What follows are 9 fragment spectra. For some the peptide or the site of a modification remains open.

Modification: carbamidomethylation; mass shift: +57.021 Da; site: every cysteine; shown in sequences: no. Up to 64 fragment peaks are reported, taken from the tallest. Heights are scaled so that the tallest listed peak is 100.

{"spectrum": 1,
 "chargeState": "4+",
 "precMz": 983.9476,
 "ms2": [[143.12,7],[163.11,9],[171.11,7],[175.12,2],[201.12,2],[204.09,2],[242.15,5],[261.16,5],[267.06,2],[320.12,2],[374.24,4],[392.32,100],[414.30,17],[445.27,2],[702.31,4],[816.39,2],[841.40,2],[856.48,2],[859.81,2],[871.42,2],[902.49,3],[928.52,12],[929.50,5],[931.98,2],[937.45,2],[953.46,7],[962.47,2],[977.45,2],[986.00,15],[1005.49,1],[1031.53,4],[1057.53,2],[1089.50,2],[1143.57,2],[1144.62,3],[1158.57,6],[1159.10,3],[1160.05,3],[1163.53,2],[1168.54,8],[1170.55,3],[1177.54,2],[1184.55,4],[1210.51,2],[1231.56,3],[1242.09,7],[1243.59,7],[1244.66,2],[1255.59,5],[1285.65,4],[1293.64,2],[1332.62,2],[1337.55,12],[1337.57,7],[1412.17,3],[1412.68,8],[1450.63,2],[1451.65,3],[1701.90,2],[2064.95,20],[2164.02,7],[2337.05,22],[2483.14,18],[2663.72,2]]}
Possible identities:
1) GLAYCETHYNQLFGDVCYNCSHVIEGDVVSALNK - 90%
Backbone bonds with an ion: 14 of 33 | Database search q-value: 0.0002 | From protein: LIM and senescent cell antigen-like-containing domain protein 2 (LIMS2, Q7Z4I7) | Position in protein: 241-274 | Precursor neutral mass: 3931.761 Da | Order not shown by the fragments: G1-L2, Y4-Q11, G14-D15, C17-Y18, N19-V23, G26-S30, N33-K34
Assigned peaks: 143.12 [a2]; 171.11 [b2]; 242.15 [b3]; 261.16 [y2]; 320.12 [int FGD]; 374.24 [y3]; 445.27 [y4]; 871.42 [y16++]; 902.49 [y9]; 1031.53 [y10]; 1144.62 [y11]; 1168.54 [y21++]; 1242.09 [y22++]; 1337.55 [b11]; 1450.63 [b12]; 2064.95 [y18]; 2164.02 [y19]; 2483.14 [y22]

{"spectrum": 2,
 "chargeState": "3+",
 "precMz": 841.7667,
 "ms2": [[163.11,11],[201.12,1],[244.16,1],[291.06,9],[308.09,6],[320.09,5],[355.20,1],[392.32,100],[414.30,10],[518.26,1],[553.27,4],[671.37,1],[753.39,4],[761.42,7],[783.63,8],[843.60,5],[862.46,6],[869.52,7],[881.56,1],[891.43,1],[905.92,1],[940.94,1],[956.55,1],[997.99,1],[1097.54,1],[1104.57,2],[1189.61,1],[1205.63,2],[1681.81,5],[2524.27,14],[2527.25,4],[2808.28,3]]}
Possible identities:
1) TDVNKIEEFLEETLTPEKYPK - 90%
Backbone bonds with an ion: 7 of 20 | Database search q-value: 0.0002 | From protein: Chloride intracellular channel protein 5 (CLIC5, Q9NZA1) | Position in protein: 242-262 | Precursor neutral mass: 2522.278 Da | Order not shown by the fragments: T1-V3, N4-I6, E7-L10, E12-L14, P16-Y19, P20-K21
Assigned peaks: 244.16 [y2]; 671.37 [b6]; 761.42 [y6]; 862.46 [y7]; 1104.57 [y18++]; 1189.61 [b10]; 1205.63 [y10]

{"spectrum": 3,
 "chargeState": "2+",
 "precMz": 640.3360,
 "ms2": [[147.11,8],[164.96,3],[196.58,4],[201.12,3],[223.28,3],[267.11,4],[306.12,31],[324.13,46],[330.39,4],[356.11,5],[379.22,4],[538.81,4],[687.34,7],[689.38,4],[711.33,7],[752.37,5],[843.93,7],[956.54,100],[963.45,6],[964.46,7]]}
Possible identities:
1) GEHPGLSIGDVAK - 90%
Backbone bonds with an ion: 4 of 12 | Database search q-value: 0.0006 | Precursor neutral mass: 1278.657 Da | Order not shown by the fragments: G1-H3, P4-L6, S7-D10, V11-A12
Assigned peaks: 147.11 [y1]; 201.12 [y2-NH3]; 267.11 [int EH]; 306.12 [b3-H2O]; 324.13 [b3]; 689.38 [y7]; 956.54 [y10]; 963.45 [b10]

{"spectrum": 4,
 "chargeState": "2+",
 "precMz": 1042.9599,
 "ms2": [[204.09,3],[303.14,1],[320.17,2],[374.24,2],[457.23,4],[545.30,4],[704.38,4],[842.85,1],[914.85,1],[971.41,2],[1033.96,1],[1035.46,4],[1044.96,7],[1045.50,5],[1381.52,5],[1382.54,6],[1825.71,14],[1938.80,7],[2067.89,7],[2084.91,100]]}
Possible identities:
1) YRHPGCYTCADCGLNLK - 90%
Backbone bonds with an ion: 6 of 16 | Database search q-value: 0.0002 | From protein: PDZ and LIM domain protein 2 (PDLIM2, Q96JY6) | Position in protein: 305-321 | Precursor neutral mass: 2083.905 Da | Order not shown by the fragments: Y1-R2, P4-D11, C12-L14
Assigned peaks: 303.14 [b2-NH3]; 320.17 [b2]; 374.24 [y3]; 457.23 [b3]; 704.38 [y6]; 1033.96 [p-H2O++]; 1381.52 [b11]; 1825.71 [b15]; 1938.80 [b16]; 2084.91 [p]

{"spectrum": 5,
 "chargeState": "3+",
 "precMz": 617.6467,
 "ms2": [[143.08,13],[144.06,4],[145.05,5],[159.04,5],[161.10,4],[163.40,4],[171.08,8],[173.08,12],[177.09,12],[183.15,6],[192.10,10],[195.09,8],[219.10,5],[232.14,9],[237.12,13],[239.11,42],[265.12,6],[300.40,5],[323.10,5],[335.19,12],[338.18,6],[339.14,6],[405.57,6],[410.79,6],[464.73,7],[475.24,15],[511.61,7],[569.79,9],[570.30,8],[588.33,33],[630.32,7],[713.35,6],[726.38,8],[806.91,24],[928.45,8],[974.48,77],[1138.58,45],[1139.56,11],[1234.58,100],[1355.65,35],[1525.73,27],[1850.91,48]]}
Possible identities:
1) THVTHHPISDHEATLR - 60%
2) THVTHHPLSDHEATLR - 25%
Leucine and isoleucine cannot be told apart here.
Precursor neutral mass: 1849.918 Da
Assigned peaks (best match): 239.11 [b2]; 338.18 [b3]; 464.73 [y8++]; 475.24 [int HVTH]; 569.79 [y10++]; 713.35 [b6]; 726.38 [y6]; 806.91 [y14++]; 928.45 [y8]; 1138.58 [y10]

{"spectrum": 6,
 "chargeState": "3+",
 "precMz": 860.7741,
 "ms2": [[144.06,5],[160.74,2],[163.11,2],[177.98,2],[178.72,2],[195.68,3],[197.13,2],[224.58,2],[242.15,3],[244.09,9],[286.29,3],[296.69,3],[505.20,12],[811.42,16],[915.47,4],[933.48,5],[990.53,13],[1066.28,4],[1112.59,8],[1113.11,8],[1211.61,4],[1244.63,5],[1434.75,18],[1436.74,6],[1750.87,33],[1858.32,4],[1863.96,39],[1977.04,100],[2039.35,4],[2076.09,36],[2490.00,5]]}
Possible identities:
1) DQNFVILEFPVEEQDRVLSFR - 90%
Backbone bonds with an ion: 6 of 20 | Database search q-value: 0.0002 | From protein: Platelet endothelial cell adhesion molecule (PECAM1, P16284) | Position in protein: 185-205 | Precursor neutral mass: 2579.300 Da | Order not shown by the fragments: D1-Q2, N3-F4, F9-R21
Assigned peaks: 244.09 [b2]; 505.20 [b4]; 811.42 [y13++]; 1750.87 [y14]; 1863.96 [y15]; 1977.04 [y16]; 2076.09 [y17]

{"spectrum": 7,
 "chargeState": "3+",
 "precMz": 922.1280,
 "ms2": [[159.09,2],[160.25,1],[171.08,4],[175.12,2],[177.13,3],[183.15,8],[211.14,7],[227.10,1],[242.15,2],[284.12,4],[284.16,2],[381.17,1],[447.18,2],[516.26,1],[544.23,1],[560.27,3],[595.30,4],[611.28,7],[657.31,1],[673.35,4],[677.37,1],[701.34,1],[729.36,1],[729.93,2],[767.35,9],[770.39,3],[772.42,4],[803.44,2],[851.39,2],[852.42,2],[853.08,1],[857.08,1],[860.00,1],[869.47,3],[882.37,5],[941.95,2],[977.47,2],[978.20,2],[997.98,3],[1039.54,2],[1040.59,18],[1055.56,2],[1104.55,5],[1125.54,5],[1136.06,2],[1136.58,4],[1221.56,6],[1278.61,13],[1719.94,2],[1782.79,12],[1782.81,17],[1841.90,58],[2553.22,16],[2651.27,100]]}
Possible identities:
1) LPPGEYILVPSTFEPNKDGDFCIR - 90%
Backbone bonds with an ion: 11 of 23 | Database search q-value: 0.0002 | From protein: Calpain-2 catalytic subunit (CAPN2, P17655) | Position in protein: 477-500 | Precursor neutral mass: 2763.362 Da | Order not shown by the fragments: P3-E5, L8-V9, P10-E14, P15-K17, G19-D20, F21-I23
Assigned peaks: 175.12 [y1]; 183.15 [a2]; 211.14 [b2]; 227.10 [int EP]; 284.12 [int PGE]; 284.16 [int VPS]; 381.17 [int PPGE]; 447.18 [int PGEY]; 544.23 [int PPGEY]; 560.27 [int PGEYI]; 595.30 [y4]; 611.28 [y10++]; 657.31 [b6]; 673.35 [int PGEYIL]; 767.35 [y6]; 882.37 [y7]; 997.98 [y17++]; 1136.06 [y19++]; 1221.56 [y10]; 1782.81 [y15]; 2651.27 [y23]

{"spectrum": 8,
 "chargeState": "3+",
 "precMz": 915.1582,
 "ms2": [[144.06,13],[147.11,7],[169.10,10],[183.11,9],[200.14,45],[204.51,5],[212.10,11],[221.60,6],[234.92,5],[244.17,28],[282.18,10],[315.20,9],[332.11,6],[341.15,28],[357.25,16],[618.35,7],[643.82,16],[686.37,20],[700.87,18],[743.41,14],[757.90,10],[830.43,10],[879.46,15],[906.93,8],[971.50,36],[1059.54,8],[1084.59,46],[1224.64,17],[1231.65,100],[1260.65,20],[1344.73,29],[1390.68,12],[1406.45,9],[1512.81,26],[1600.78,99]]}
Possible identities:
1) KAFEEAEKNAPAIIFIDELDAIAPK - 90%
Backbone bonds with an ion: 9 of 24 | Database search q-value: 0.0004 | From protein: Transitional endoplasmic reticulum ATPase (VCP, P55072) | Position in protein: 288-312 | Precursor neutral mass: 2742.453 Da | Order not shown by the fragments: K1-A2, F3-A12, D17-I22
Assigned peaks: 147.11 [y1]; 169.10 [int AP]; 183.11 [b2-NH3]; 200.14 [b2]; 244.17 [y2]; 282.18 [int PAI]; 315.20 [y3]; 643.82 [b12++]; 830.43 [b15++]; 971.50 [y9]; 1084.59 [y10]; 1231.65 [y11]; 1344.73 [y12]; 1512.81 [b14]

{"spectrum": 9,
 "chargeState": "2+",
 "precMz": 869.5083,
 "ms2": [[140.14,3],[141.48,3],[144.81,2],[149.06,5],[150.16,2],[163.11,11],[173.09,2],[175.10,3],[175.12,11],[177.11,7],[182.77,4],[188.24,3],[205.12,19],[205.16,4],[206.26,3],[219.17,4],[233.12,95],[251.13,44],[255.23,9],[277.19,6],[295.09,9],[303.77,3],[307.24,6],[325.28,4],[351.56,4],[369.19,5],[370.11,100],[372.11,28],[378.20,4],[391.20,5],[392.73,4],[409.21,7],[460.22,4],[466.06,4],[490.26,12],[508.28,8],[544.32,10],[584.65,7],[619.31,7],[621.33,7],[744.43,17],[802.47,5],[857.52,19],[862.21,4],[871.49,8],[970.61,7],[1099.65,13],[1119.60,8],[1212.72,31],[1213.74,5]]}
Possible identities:
1) EPLSVLEILSLIQQR - 99%
Backbone bonds with an ion: 7 of 14 | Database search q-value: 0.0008 | From protein: Exocyst complex component 3-like protein 2 (EXOC3L2, Q2M3D2) | Position in protein: 171-185 | Precursor neutral mass: 1737.002 Da | Order not shown by the fragments: E1-V5, S10-L11, I12-Q14
Assigned peaks: 175.12 [y1]; 409.21 [b4-H2O]; 508.28 [b5-H2O]; 544.32 [y4]; 744.43 [y6]; 857.52 [y7]; 970.61 [y8]; 1099.65 [y9]; 1212.72 [y10]

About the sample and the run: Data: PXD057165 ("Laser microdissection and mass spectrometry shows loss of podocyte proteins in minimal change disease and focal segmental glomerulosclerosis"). The sample is from Homo sapiens. The digesting enzyme was trypsin. Acquisition was done on Q Exactive.